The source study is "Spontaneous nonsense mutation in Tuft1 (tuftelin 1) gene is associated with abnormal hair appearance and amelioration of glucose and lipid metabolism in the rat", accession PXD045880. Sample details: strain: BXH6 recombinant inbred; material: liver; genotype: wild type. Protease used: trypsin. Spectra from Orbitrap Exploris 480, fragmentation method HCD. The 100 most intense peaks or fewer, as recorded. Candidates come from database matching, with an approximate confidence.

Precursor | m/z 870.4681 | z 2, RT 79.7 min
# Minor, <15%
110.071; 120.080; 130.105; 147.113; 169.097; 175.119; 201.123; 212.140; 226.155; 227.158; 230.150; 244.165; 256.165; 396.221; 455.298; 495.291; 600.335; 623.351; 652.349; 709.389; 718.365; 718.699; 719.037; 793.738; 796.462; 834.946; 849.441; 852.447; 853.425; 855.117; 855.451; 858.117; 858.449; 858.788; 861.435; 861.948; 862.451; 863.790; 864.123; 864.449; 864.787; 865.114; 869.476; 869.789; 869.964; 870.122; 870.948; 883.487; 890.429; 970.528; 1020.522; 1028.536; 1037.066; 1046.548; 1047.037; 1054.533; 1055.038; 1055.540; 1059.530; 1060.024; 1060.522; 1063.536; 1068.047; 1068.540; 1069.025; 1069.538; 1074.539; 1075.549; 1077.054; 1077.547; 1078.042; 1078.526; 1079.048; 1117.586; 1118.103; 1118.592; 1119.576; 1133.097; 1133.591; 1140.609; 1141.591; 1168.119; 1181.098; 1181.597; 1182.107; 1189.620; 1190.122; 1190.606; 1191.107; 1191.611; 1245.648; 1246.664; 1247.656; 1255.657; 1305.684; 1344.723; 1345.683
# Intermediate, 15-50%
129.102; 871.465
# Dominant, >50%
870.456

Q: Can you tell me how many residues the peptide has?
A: It contains 17 residues.

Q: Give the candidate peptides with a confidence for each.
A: APLNVQFSSPVPGEAVK
Confidence in the match: 0.99

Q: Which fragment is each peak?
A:
mz,ion
147.113,y1
600.335,y6
796.462,y8
883.487,y9
970.528,y10
1117.586,y11
1245.648,y12
1344.723,y13
834.946,y16^2+
169.097,b2
396.221,b4
495.291,b5
623.351,b6
1140.609,b11
129.102,y1-H2O
861.948,parent-NH3^2+
120.080,F immonium
130.105,y1-H2O M+1
862.451,parent-NH3^2+ M+1
1118.592,y11 M+1

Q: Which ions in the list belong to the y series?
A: y1, y6, y8, y9, y10, y11, y12, y13 and y16.

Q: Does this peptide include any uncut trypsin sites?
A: Count: 0.

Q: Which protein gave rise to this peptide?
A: Filamin B (Flnb, A0A0G2JXT8), residues 878 to 894.

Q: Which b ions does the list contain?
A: b2, b4, b5, b6 and b11.